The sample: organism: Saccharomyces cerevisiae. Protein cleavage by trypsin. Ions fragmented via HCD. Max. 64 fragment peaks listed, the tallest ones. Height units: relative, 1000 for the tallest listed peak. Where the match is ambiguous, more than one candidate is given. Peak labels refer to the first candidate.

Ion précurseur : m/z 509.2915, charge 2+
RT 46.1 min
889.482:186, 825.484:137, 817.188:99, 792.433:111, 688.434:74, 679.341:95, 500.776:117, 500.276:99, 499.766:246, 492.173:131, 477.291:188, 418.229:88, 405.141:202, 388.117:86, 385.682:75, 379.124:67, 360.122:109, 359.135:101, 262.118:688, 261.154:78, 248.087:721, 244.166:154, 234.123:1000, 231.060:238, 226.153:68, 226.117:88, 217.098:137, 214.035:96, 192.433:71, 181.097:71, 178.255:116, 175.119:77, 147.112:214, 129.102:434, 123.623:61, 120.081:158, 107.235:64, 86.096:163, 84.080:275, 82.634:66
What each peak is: 84.080 K-NH3 immonium, 86.096 L/I immonium, 129.102 y1-H2O, 147.112 y1, 226.153 b2, 261.154 y2, 477.291 precursor-CH4SO²⁺, 500.776 precursor-NH3²⁺, 679.341 y6, 792.433 y7, 825.484 y8-CH4SO, 889.482 y8
Assignment: KPLSM[+15.9949]ALNK
Probability correct: 0.85
Modified residues: oxidation on M5; Chemical formula: C44H80N12O13S; Precursor mass error: -0.4 ppm; Matched intensity: 29%; Bonds covered: 5 of 8; Order not fixed by the main ion series: S4-L7